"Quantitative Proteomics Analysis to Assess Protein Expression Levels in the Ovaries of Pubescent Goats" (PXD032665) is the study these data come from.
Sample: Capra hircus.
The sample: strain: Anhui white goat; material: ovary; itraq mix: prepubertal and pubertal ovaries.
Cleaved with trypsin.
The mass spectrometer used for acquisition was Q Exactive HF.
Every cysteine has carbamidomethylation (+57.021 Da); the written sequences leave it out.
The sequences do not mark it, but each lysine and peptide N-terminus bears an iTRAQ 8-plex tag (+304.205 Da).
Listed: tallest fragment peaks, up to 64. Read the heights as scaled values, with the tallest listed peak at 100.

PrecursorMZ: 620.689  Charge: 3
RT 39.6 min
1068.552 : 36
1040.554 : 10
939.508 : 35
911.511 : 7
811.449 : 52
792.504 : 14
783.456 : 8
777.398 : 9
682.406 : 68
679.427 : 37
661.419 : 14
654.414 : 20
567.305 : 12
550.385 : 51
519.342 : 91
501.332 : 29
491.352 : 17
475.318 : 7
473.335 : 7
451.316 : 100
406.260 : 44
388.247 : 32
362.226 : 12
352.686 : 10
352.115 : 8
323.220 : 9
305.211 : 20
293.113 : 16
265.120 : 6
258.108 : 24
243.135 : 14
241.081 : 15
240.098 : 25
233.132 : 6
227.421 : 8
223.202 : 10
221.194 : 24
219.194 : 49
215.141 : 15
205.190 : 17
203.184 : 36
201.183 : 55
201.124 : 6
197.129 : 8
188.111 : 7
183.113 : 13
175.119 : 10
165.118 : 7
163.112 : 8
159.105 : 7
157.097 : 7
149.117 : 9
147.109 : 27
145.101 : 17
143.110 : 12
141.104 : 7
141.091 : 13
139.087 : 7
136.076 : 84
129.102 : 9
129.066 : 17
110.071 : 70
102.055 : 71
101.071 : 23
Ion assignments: y(1) (451.32) | b(2) (519.34) | imm Y (136.08) | imm E (102.06) | b(3) (682.41) | b(4) (811.45) | y(2) (550.39) | b(1) (406.26) | y(3) (679.43) | b(6) (1068.55) | b(5) (939.51) | y(4)-NH3++ (388.25) | b(2)-H2O (501.33) | int. EQ-H2O (240.10) | int. EQ (258.11) | imm Q (101.07) | cleaved tag (305.21) | a(3) (654.41) | a(2) (491.35) | int. YE (293.11) | y(4) (792.50) | int. EI (243.14) | y(3)-H2O (661.42) | a(6) (1040.55) | a(4) (783.46) | a(5) (911.51) | int. YE-CO (265.12)
Matches: {"TLYEQEIEVK": 0.99}
Chemical formula: C70[13C]14H138N18[15N]2O26
Matched intensity: 62%
Bond coverage: 9 of 9